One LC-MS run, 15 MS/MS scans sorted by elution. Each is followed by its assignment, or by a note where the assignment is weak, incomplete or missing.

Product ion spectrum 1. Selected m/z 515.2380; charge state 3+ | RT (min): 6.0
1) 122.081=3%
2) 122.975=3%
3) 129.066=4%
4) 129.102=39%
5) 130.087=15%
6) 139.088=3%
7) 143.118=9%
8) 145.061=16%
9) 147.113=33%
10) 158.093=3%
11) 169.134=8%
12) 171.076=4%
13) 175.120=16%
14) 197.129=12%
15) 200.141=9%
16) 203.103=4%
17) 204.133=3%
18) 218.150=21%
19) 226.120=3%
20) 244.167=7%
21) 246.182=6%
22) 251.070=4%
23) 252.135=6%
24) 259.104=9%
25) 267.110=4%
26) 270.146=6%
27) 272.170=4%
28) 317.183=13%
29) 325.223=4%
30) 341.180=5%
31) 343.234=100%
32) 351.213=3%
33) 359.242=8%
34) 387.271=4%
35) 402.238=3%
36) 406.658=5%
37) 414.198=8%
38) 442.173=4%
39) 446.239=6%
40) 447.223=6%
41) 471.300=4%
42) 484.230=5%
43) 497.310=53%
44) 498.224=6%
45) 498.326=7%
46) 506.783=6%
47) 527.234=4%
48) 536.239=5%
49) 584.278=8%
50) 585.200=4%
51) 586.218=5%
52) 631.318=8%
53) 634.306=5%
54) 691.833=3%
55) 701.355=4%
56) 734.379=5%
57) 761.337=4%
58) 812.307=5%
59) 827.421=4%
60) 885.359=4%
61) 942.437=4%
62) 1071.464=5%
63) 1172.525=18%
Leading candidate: SGNLTEDDKHNN[+0.9840]AK (confidence 80%); or SGNLTEDDKHN[+0.9840]NAK (confidence 15%)
Peak annotations, assuming the first: 147.113 y1, 218.150 y2, 447.223 y4, 584.278 y5, 942.437 y8, 1071.464 y9, 536.239 y9++, 1172.525 y10, 145.061 b2, 259.104 b3, 129.102 y1-H2O, 130.087 y1-NH3, 200.141 y2-H2O, 527.234 y9-H2O++, 634.306 y11-H2O++

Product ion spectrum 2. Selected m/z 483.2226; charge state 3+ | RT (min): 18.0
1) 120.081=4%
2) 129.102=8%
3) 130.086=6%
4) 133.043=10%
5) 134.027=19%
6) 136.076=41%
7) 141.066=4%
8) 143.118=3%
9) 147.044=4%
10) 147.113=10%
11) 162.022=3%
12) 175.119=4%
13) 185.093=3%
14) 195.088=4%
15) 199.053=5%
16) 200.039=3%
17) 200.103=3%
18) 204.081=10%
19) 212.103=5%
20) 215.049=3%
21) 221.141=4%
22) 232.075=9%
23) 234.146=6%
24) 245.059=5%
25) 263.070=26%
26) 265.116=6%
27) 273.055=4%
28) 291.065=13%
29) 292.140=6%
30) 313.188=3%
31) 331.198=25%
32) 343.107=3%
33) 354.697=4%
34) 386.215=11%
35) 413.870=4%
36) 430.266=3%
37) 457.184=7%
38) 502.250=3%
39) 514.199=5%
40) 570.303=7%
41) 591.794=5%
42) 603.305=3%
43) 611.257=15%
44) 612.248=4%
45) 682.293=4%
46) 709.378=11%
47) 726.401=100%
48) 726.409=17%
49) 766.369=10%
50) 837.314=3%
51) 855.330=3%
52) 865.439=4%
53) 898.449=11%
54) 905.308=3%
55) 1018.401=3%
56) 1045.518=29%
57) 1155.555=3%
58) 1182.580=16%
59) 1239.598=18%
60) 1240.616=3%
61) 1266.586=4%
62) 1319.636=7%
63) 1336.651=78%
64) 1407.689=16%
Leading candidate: YQ[+0.9840]C[+57.0215]HEEGLVPSK (confidence 90%)
Peak annotations: 147.113 y1, 234.146 y2, 331.198 y3, 430.266 y4, 1155.555 y10, 905.308 b7, 1018.401 b8, 129.102 y1-H2O, 130.086 y1-NH3, 313.188 y3-H2O, 1266.586 y11-H2O, 265.116 a2, 133.043 imm. C(cam), 136.076 imm. Y

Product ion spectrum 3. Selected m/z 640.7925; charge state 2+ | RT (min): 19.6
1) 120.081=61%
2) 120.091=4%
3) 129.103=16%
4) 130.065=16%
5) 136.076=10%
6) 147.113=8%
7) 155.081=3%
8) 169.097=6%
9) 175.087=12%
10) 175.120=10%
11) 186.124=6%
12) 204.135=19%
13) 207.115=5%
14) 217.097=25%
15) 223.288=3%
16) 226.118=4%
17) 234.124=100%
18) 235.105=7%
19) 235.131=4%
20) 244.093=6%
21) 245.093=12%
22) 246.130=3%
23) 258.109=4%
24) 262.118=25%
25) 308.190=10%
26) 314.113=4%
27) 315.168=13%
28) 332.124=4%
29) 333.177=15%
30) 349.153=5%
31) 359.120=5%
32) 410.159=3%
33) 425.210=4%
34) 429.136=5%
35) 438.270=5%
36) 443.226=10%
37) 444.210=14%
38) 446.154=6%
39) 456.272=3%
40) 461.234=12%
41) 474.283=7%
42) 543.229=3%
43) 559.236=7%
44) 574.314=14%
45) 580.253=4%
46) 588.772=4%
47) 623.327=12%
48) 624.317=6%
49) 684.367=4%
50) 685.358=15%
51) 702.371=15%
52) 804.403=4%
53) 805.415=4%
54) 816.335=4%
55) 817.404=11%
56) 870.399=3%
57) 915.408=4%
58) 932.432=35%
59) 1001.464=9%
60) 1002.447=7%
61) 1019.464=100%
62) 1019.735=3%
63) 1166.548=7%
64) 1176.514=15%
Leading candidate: NFSDN[+0.9840]QLQEGK (confidence 98%)
Peak annotations: 147.113 y1, 204.135 y2, 333.177 y3, 461.234 y4, 574.314 y5, 702.371 y6, 817.404 y7, 932.432 y8, 1019.464 y9, 262.118 b2, 349.153 b3, 129.103 y1-H2O, 186.124 y2-H2O, 315.168 y3-H2O, 443.226 y4-H2O, 444.210 y4-NH3, 684.367 y6-H2O, 685.358 y6-NH3, 915.408 y8-NH3, 1001.464 y9-H2O, 1002.447 y9-NH3, 245.093 b2-NH3, 332.124 b3-NH3, 234.124 a2, 207.115 internal FS-CO, 217.097 internal FS-H2O, 235.105 internal FS, 244.093 internal N[+0.9840]Q, 258.109 internal QE, 359.120 internal DN[+0.9840]Q, 446.154 internal SDN[+0.9840]Q, 120.081 imm. F

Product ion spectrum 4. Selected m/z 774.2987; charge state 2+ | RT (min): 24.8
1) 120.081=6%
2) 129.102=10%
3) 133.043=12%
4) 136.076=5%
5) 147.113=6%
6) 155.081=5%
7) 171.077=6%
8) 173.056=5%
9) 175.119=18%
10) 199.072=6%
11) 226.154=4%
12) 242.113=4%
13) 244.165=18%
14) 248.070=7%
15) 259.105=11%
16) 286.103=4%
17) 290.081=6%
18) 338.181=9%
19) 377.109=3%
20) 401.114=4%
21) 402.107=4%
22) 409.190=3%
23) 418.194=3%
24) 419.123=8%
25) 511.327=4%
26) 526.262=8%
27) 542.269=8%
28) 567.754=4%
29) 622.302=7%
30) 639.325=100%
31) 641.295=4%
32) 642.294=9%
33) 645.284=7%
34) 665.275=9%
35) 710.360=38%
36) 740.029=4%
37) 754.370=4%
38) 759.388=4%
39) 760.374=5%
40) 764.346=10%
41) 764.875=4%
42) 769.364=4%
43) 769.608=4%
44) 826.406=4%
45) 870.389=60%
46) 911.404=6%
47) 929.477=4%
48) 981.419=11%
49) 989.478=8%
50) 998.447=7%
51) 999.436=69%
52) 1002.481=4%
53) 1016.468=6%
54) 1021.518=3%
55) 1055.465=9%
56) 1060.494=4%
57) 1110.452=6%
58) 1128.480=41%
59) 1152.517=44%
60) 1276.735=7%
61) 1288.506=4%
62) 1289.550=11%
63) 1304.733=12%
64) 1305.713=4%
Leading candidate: GDSC[+57.0215]Q[+0.9840]EC[+57.0215]APGFYR (confidence 99%)
Peak annotations: 175.119 y1, 338.181 y2, 542.269 y4, 639.325 y5, 710.360 y6, 870.389 y7, 999.436 y8, 1128.480 y9, 1288.506 y10, 173.056 b2, 622.302 y5-NH3, 981.419 y8-H2O, 402.107 b4-H2O, 155.081 internal PG, 248.070 internal SC[+57.0215], 290.081 internal C[+57.0215]Q[+0.9840], 401.114 internal C[+57.0215]Q[+0.9840]E-H2O, 419.123 internal C[+57.0215]Q[+0.9840]E, 120.081 imm. F, 133.043 imm. C(cam), 136.076 imm. Y

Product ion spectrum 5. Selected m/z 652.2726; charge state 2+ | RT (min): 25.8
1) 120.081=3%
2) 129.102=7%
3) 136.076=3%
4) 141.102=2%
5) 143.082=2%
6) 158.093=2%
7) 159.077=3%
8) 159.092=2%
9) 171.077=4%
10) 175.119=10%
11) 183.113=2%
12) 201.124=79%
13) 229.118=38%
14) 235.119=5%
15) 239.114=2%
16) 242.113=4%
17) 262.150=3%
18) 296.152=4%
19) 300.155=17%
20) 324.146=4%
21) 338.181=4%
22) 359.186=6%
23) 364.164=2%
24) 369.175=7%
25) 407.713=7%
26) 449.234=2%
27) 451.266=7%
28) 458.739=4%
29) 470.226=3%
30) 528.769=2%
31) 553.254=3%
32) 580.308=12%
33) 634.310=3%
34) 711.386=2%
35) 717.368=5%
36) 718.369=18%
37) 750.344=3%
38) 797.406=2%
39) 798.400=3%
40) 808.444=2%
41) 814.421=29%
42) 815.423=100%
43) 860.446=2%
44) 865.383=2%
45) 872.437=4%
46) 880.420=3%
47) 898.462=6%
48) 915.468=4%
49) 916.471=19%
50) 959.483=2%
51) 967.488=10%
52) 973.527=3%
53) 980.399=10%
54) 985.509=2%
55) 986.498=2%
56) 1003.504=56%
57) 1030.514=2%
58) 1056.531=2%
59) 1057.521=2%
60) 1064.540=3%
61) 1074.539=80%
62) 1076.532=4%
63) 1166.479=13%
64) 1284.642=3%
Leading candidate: unknown

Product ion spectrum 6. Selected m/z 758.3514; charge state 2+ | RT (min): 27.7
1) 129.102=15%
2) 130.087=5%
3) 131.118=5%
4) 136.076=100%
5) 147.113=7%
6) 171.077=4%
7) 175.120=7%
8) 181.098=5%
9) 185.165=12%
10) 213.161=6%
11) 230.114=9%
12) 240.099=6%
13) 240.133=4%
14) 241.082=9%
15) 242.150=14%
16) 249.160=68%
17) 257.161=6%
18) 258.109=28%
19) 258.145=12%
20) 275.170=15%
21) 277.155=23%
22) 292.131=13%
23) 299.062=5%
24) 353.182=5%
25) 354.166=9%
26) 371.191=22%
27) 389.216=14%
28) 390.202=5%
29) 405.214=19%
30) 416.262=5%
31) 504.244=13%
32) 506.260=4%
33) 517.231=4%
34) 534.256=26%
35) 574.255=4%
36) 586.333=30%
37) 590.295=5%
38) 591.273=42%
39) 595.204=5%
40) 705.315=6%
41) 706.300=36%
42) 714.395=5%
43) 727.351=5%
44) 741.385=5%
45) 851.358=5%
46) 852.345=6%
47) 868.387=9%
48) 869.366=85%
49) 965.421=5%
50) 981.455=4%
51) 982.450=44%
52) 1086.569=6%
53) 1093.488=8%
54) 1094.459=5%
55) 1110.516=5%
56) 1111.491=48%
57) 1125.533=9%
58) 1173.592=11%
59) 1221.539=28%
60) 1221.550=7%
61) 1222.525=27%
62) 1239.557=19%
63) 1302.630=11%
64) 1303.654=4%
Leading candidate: YLQEIYN[+0.9840]SNN[+0.9840]QK (confidence 55%); or YLQEIYN[+0.9840]SN[+0.9840]NQK (confidence 40%)
Peak annotations, assuming the first: 147.113 y1, 275.170 y2, 390.202 y3, 504.244 y4, 591.273 y5, 706.300 y6, 869.366 y7, 982.450 y8, 1111.491 y9, 1239.557 y10, 277.155 b2, 405.214 b3, 534.256 b4, 129.102 y1-H2O, 130.087 y1-NH3, 257.161 y2-H2O, 258.145 y2-NH3, 851.358 y7-H2O, 852.345 y7-NH3, 965.421 y8-NH3, 1093.488 y9-H2O, 1094.459 y9-NH3, 1221.539 y10-H2O, 1222.525 y10-NH3, 517.231 b4-NH3, 249.160 a2, 506.260 a4, 230.114 internal QE-CO, 240.099 internal QE-H2O, 242.150 internal LQ, 258.109 internal QE, 353.182 internal LQE-H2O, 371.191 internal LQE, 136.076 imm. Y

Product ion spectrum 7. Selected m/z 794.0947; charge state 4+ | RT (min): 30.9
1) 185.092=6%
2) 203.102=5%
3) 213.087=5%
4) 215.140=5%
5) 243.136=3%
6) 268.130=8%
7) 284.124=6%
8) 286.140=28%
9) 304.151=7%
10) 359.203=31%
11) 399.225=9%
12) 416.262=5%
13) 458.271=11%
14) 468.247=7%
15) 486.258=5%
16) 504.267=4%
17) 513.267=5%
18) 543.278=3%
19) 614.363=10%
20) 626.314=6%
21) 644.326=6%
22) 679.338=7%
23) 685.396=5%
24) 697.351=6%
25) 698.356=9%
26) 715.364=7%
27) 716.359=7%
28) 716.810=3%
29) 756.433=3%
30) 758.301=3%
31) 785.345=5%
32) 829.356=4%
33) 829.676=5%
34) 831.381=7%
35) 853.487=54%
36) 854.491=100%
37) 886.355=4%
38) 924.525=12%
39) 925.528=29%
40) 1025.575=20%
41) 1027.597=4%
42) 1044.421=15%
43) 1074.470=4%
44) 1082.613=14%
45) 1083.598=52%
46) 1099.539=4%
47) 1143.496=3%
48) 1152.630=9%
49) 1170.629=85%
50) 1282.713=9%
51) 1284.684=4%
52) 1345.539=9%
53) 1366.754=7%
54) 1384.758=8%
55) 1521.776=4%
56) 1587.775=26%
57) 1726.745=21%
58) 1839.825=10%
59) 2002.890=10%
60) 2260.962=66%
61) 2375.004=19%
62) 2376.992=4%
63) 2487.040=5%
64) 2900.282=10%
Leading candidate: EGSPDALQN[+0.9840]PC[+57.0215]YIGTHGC[+57.0215]DTNAAC[+57.0215]RPGPR at M+1 (confidence 25%); or EGSPDALQ[+0.9840]N[+0.9840]PC[+57.0215]YIGTHGC[+57.0215]DTNAAC[+57.0215]RPGPR (confidence 10%); or something else (confidence 65%)
Peak annotations, assuming the first: 1099.539 y10, 1726.745 y16, 1839.825 y17, 2002.890 y18, 2375.004 y21

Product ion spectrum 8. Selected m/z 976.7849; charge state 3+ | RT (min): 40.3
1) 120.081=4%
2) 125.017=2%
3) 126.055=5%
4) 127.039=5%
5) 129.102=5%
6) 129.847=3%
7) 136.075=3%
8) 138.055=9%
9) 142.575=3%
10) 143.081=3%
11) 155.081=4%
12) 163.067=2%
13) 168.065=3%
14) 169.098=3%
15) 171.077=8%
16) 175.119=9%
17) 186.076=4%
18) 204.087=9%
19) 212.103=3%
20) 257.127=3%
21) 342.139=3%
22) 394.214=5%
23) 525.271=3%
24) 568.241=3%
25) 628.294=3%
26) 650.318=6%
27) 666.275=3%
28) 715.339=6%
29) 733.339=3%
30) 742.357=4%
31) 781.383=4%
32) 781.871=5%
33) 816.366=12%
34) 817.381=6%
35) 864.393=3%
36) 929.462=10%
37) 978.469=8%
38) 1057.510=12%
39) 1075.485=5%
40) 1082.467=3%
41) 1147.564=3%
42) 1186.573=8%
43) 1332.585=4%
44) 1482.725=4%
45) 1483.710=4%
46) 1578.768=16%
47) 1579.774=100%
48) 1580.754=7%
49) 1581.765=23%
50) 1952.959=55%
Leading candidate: SGASGPENFQVGSMPPAQQ[+0.9840]QITSGQMHR (confidence 80%); or SGASGPENFQVGSMPPAQQQ[+0.9840]ITSGQMHR (confidence 5%); or something else (confidence 15%)
Peak annotations, assuming the first: 175.119 y1, 628.294 y5, 715.339 y6, 816.366 y7, 929.462 y8, 1057.510 y9, 1186.573 y10, 1482.725 y13, 1579.774 y14, 733.339 y13-NH3++, 781.383 y14-H2O++, 781.871 y14-NH3++, 342.139 b5-H2O, 568.241 b7-H2O, 155.081 internal GP, 169.098 internal PA, 120.081 imm. F

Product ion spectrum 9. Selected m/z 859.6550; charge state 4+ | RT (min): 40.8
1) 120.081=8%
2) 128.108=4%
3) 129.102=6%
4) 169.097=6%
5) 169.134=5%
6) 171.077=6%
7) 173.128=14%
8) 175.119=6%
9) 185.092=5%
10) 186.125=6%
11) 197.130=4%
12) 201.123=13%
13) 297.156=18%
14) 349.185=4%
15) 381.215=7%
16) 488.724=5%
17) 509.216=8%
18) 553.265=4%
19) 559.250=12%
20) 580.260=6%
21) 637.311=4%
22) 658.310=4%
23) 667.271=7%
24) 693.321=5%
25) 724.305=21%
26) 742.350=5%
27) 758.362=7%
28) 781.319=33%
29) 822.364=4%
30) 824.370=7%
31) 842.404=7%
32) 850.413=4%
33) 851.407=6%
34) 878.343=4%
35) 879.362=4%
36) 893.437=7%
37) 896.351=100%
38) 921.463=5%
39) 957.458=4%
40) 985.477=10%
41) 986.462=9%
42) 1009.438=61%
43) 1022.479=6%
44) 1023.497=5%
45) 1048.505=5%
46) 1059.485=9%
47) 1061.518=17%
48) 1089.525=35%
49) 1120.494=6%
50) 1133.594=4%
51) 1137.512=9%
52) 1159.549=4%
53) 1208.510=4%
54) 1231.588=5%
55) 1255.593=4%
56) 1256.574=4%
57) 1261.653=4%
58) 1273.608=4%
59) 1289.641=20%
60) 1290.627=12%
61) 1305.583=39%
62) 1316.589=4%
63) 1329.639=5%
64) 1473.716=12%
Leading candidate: VTPTEEHVEGPLPSPVTN[+0.9840]GTSPAQLN[+0.9840]GGSAC[+57.0215]SSR (confidence 85%); or something else (confidence 15%)
Peak annotations: 175.119 y1, 349.185 y3, 509.216 y4, 580.260 y5, 724.305 y7, 781.319 y8, 896.351 y9, 1009.438 y10, 1137.512 y11, 1305.583 y13, 201.123 b2, 893.437 b8, 1022.479 b9, 1289.641 b12, 1473.716 b14, 878.343 y9-H2O, 824.370 y17-H2O++, 381.215 b4-H2O, 173.128 a2, 169.097 internal PA, 169.134 internal PV-CO, 185.092 internal PS, 197.130 internal PV, 297.156 internal PAQ, 693.321 internal PTEEHV

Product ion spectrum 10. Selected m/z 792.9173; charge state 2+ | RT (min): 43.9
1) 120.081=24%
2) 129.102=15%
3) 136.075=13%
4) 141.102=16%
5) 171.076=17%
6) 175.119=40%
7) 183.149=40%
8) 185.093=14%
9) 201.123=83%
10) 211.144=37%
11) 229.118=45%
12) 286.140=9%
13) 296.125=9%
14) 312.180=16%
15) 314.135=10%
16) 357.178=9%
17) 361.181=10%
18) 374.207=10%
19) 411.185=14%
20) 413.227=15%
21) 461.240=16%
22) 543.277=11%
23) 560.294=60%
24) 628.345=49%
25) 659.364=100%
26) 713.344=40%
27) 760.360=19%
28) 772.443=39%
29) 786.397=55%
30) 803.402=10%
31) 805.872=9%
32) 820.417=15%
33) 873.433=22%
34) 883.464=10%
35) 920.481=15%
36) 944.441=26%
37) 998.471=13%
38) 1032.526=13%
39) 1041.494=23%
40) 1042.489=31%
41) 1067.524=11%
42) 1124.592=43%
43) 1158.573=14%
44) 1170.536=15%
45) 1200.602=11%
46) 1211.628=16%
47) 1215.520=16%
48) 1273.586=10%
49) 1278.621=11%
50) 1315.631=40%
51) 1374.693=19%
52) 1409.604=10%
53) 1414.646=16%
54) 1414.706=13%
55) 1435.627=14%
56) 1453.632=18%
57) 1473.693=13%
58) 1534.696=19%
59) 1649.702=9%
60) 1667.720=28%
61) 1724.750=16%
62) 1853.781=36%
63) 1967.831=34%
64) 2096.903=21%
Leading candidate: PLYSPLQPDIEQGK (confidence 75%); or something else (confidence 25%)
Peak annotations: 786.397 y7, 1211.628 y11, 1374.693 y12, 211.144 b2, 374.207 b3, 461.240 b4, 1124.592 b10, 129.102 y1-H2O, 183.149 a2, 136.075 imm. Y

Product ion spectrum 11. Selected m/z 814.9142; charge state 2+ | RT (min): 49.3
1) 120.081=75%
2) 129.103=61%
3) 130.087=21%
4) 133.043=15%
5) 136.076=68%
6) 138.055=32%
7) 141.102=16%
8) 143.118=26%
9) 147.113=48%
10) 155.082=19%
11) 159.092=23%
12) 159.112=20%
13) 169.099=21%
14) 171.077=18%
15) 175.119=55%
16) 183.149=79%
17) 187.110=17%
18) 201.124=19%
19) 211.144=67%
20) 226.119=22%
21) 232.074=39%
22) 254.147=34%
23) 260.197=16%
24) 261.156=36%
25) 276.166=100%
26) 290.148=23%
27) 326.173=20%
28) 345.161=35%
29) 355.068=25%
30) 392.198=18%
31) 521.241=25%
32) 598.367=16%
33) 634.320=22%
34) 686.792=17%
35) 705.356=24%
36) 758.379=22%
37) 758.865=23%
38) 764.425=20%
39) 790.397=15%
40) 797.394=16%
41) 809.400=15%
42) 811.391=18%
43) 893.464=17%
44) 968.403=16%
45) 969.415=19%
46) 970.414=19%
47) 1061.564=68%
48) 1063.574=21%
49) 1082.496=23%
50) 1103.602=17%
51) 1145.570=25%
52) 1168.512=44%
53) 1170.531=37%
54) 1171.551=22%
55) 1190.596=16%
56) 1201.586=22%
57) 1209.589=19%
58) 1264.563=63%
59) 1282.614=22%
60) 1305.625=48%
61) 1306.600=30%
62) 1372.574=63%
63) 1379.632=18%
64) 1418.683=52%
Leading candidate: LPIDEN[+0.9840]QLALEMNK (confidence 55%); or LPIDENQ[+0.9840]LALEMNK (confidence 40%)
Peak annotations, assuming the first: 147.113 y1, 261.156 y2, 392.198 y3, 521.241 y4, 634.320 y5, 705.356 y6, 1190.596 y10, 1418.683 y12, 758.379 y13++, 211.144 b2, 811.391 b7, 129.103 y1-H2O, 130.087 y1-NH3, 183.149 a2, 326.173 internal PID

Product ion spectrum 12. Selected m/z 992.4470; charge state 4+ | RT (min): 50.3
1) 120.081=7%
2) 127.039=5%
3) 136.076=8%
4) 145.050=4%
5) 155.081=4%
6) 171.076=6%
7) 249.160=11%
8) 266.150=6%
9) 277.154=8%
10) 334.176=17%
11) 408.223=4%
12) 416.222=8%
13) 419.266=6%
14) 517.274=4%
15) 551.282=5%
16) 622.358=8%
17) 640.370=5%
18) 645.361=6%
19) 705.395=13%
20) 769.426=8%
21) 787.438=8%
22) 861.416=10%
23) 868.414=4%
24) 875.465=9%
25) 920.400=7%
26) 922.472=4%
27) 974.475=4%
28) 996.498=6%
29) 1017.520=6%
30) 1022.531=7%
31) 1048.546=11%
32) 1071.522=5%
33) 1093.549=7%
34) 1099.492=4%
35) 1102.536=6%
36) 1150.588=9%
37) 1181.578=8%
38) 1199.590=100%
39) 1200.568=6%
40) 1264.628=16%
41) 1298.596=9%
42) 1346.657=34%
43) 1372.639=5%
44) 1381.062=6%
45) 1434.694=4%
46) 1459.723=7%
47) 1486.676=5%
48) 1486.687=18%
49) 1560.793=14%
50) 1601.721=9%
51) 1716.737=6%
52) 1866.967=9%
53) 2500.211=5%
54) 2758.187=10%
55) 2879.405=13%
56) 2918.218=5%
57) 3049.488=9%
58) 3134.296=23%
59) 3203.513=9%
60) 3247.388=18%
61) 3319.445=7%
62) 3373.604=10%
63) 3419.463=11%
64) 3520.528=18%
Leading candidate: LYGITTALSQ[+0.9840]C[+57.0215]PQGHNYC[+57.0215]SVNN[+0.9840]GGC[+57.0215]THLC[+57.0215]LATPGSR (confidence 40%); or LYGITTALSQC[+57.0215]PQGHNYC[+57.0215]SVN[+0.9840]N[+0.9840]GGC[+57.0215]THLC[+57.0215]LATPGSR (confidence 30%); or LYGITTALSQC[+57.0215]PQ[+0.9840]GHNYC[+57.0215]SVNN[+0.9840]GGC[+57.0215]THLC[+57.0215]LATPGSR (confidence 5%); or LYGITTALSQC[+57.0215]PQGHN[+0.9840]YC[+57.0215]SVNN[+0.9840]GGC[+57.0215]THLC[+57.0215]LATPGSR (confidence 5%); or something else (confidence 20%)
Peak annotations, assuming the first: 416.222 y4, 517.274 y5, 861.416 y8, 1372.639 y12, 1486.687 y14, 1601.721 y15, 2758.187 y25, 2918.218 y26, 3134.296 y28, 3247.388 y29, 3419.463 y31, 3520.528 y32, 277.154 b2, 334.176 b3, 1434.694 b13, 1093.549 y10-H2O, 1716.737 b31-H2O++, 249.160 a2, 136.076 imm. Y

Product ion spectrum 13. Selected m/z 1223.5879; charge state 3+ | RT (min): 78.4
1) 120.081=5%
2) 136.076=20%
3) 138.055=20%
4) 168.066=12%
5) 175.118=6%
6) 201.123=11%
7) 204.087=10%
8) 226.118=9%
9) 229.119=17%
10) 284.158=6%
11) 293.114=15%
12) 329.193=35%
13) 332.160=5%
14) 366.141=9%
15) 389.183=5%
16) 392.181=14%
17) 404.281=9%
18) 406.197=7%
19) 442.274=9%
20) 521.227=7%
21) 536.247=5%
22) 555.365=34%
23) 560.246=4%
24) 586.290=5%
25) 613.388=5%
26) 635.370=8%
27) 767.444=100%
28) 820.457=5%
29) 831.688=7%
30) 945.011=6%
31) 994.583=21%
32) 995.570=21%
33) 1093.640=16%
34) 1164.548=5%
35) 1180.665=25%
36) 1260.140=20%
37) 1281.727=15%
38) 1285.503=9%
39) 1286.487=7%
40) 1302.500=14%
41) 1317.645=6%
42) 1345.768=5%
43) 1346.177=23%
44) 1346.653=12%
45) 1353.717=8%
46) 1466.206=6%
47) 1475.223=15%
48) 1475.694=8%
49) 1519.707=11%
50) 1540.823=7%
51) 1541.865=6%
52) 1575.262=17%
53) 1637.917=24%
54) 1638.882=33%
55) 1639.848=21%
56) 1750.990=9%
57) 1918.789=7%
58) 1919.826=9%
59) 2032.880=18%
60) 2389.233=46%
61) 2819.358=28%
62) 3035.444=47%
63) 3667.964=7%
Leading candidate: VEYELSEEGDEPQYLDLPSTATSVNIPDLLPGR, carrying a sodium ion in place of a proton (+21.982 Da) at an undetermined site (confidence 90%)
Peak annotations: 175.118 y1, 329.193 y3, 442.274 y4, 555.365 y5, 767.444 y7, 994.583 y9, 1093.640 y10, 1180.665 y11, 1281.727 y12, 1540.823 y15, 1637.917 y16, 1750.990 y17, 2389.233 y22, 2819.358 y26, 3035.444 y28, 229.119 b2, 392.181 b3, 521.227 b4, 1918.789 b16, 1466.206 y27-NH3++, 201.123 a2, 226.118 internal PQ, 293.114 internal EY, 389.183 internal PQY, 406.197 internal YEL, 136.076 imm. Y

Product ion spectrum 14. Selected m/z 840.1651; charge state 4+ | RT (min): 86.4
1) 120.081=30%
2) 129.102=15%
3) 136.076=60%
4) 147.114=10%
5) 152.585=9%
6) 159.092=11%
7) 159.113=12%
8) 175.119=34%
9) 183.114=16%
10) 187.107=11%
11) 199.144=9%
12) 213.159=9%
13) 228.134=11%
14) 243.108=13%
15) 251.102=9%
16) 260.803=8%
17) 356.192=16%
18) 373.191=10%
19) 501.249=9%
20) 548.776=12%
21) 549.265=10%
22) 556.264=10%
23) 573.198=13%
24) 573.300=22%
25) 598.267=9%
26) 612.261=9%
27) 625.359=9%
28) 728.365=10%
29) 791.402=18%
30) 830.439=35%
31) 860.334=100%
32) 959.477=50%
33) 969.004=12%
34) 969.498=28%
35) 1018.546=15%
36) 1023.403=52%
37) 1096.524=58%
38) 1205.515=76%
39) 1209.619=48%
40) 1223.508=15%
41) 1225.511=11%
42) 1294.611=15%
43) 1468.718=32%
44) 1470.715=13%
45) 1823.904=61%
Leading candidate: RMPC[+57.0215]AEDYLSVVLNQLC[+57.0215]VLHEK[+27.9949]TPVSDR (confidence 85%); or something else (confidence 15%)
Peak annotations: 175.119 y1, 573.300 y5, 830.439 y7, 959.477 y8, 1096.524 y9, 548.776 y9++, 1209.619 y10, 1468.718 y12, 791.402 y13++, 1823.904 y15, 969.004 y16++, 1018.546 y17++, 860.334 b7, 1023.403 b8, 1223.508 b10, 612.261 b10++, 556.264 y5-NH3, 598.267 b5-H2O, 1205.515 b10-H2O, 159.113 internal SV-CO, 187.107 internal SV, 199.144 internal VV, 213.159 internal VL, 228.134 internal LN, 243.108 internal NQ, 356.192 internal LNQ, 373.191 internal LC[+57.0215]V, 501.249 internal QLC[+57.0215]V, 573.198 internal PC[+57.0215]AED, 136.076 imm. Y

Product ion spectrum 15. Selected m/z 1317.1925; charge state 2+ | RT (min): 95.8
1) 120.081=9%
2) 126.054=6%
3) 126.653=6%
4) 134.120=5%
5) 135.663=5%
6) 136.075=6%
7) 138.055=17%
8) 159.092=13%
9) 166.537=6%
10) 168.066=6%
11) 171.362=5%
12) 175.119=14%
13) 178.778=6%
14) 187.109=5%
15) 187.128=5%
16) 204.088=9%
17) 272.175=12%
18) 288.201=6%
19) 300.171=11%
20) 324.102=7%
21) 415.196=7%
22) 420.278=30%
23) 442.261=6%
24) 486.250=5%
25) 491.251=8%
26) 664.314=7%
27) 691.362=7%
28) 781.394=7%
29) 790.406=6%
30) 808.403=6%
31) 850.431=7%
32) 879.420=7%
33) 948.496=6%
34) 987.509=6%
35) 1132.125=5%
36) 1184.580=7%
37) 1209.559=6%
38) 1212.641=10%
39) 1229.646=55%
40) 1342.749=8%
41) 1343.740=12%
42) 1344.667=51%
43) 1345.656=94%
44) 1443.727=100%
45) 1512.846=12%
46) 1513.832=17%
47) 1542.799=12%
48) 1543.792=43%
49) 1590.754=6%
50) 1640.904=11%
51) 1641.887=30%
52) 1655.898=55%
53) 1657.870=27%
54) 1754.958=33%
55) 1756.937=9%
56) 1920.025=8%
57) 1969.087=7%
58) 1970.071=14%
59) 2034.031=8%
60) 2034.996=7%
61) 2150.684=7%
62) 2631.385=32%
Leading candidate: WLWLDYVLVVPENVYSFGYLR at M+2 (confidence 99%)
Peak annotations: 175.119 y1, 288.201 y2, 1344.667 y11, 1443.727 y12, 1542.799 y13, 1655.898 y14, 1754.958 y15, 300.171 b2, 486.250 b3, 1513.832 b12, 987.509 y8-NH3, 664.314 y11-NH3++, 272.175 a2, 2631.385 precursor, 415.196 internal WLD, 491.251 internal LDYV, 120.081 imm. F, 136.075 imm. Y, 159.092 imm. W, 1543.792 y13 13C

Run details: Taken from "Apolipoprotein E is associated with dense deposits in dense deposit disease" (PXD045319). The biological source of the sample is Homo sapiens. Conditions of this sample: material: laser-microdissected glomeruli (FFPE kidney biopsy). enzyme=trypsin.